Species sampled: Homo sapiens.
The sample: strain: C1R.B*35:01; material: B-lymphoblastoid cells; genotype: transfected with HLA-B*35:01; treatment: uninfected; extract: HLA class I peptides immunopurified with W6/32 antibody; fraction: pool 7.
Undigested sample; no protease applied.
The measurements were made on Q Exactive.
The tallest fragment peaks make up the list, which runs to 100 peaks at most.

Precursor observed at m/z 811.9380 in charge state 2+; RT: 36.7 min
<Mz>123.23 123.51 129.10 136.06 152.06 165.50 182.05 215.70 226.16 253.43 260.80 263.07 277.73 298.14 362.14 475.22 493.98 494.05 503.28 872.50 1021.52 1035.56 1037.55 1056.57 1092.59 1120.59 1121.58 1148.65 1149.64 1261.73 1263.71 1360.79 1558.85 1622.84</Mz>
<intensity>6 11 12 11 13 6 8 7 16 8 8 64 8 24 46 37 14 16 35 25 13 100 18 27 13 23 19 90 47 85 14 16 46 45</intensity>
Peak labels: 503.28 y5; 872.50 y8; 1035.56 y9; 1148.65 y10; 1261.73 y11; 1360.79 y12; 263.07 b2; 362.14 b3; 475.22 b4; 1021.52 b8; 1120.59 b9; 298.14 b3-CH4SO; 1092.59 a9; 226.16 int(PK)
Putative peptide: DM[Oxidation]VIIYNRVPKTAS
Conf.: near certain
PTMs: oxidation on M2; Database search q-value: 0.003